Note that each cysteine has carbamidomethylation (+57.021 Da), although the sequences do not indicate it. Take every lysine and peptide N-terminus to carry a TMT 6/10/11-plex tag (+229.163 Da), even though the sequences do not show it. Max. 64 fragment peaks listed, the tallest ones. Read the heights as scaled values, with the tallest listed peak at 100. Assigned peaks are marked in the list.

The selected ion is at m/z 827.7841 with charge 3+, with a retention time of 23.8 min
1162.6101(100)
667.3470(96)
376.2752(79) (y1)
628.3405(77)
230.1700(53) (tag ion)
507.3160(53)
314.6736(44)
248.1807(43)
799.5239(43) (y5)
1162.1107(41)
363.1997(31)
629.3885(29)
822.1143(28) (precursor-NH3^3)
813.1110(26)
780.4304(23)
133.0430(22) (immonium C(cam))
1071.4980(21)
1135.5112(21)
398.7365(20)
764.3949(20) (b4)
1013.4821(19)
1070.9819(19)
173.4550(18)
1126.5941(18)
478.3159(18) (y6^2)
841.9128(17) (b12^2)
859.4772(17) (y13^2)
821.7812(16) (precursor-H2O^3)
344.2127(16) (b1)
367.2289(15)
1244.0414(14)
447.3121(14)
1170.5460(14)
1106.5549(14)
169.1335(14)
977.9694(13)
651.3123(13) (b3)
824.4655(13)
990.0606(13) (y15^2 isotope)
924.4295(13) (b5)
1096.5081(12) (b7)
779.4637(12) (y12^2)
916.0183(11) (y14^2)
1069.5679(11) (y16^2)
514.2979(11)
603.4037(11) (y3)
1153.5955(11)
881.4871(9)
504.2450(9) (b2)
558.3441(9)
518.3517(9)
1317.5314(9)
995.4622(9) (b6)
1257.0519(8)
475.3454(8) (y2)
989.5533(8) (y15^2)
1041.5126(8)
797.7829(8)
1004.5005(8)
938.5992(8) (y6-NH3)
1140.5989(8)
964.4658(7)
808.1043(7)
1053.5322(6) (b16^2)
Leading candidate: NCFLCATVTTERPVQVK (almost certain)
Formula: C102[13C]8H183N27[15N]2O31S2 | Monoisotopic mass: 2480.3285 Da | Mass error: +0.8 ppm | Protein's organism: Homo sapiens | Precursor neutral mass: 2480.330 Da | Order not shown by the fragments: V8-E11, P13-V14

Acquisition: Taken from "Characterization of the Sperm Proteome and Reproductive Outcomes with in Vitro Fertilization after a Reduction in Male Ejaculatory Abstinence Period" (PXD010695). The sample was taken from Homo sapiens. Sample conditions: material: sperm from semen; clinical group: normal. Proteins were proteolysed with trypsin. The peptide ions were fragmented by HCD; the mass spectrometer was Orbitrap Fusion.